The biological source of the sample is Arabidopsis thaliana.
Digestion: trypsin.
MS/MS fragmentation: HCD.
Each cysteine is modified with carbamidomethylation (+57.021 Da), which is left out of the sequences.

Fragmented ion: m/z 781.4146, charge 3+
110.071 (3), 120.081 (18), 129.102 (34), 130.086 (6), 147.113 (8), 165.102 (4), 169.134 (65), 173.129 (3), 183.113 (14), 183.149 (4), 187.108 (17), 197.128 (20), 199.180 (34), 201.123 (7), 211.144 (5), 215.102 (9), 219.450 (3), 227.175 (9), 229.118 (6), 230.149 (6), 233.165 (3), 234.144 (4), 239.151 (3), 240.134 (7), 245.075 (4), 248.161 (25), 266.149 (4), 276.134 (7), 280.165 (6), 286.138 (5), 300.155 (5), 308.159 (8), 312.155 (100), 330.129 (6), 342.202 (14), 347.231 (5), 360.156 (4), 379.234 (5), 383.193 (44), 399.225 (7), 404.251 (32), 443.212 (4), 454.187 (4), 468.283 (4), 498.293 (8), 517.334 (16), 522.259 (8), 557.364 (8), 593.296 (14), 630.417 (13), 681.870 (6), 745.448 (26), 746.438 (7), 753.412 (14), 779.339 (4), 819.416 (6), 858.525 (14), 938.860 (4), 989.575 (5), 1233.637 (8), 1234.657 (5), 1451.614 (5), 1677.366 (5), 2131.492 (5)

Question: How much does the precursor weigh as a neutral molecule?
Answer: Applying (m/z − 1.00728) × 3 yields 2341.222 Da.

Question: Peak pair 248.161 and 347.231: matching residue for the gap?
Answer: The observed gap, 99.070, agrees with the residue mass of valine (V), 99.068.

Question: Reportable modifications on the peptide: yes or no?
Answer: Yes, specifically cyclisation to pyroglutamate on the N-terminus.

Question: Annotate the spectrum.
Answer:
Imm-F 120.081
y1-H2O 129.102
y1-NH3 130.086
y1 147.113
a2 183.113
y2-H2O 230.149
y2 248.161
a3 280.165
internal VDA 286.138
internal DAI 300.155
b3 308.159
internal PVD 312.155
internal IDI 342.202
y3 347.231
internal PVDA 383.193
internal VDAI 399.225
y4 404.251
y5 517.334
b5 522.259
b6 593.296
y6 630.417
y7 745.448
y8 858.525
y9 989.575
y11 1233.637

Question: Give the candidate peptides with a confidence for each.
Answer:
#1 [Gln->pyro-Glu]-QVPVDAIFQKDEMIDIIGVTK (prob. 0.99)